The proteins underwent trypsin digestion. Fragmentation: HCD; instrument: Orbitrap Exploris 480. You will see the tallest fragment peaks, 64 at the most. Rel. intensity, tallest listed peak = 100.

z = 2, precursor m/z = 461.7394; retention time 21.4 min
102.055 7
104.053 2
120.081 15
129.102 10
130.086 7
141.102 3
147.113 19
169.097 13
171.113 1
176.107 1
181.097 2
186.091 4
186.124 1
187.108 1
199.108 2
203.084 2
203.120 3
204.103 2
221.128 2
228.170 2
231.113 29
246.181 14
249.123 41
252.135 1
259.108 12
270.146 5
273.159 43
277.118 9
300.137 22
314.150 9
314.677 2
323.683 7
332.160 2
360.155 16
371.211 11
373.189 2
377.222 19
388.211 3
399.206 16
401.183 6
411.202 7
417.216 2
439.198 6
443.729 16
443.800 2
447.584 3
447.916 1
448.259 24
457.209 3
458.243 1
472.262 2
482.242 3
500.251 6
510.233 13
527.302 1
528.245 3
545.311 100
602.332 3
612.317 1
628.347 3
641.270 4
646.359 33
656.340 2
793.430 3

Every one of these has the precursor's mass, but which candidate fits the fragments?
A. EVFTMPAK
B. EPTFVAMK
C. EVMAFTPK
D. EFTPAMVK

Answer D: EFTPAMVK.

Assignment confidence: 99%
Assignments: y5 545.311, y5^2 273.159, a2 249.123, y6 646.359, y4 448.259, PAM internal 300.137, y1 147.113, y3 377.222, PAMV internal 399.206, b3-H2O 360.155, immonium F 120.081, y2 246.181, PA internal 169.097, b2-H2O 259.108, y1-H2O 129.102, b2 277.118, y1-NH3 130.086, y6^2 323.683, a1 102.055, TPAM internal 401.183, TPA internal 270.146, y6-H2O 628.347, b5-H2O 528.245, b4-H2O 457.209, PA-CO internal 141.102, y7-H2O^2 388.211, y7 793.430, y6-H2O^2 314.677, FTPA internal 417.216, AM internal 203.084, TP-H2O internal 181.097, y2-H2O 228.170, immonium M 104.053, TP internal 199.108, TPA-H2O internal 252.135, TP-CO internal 171.113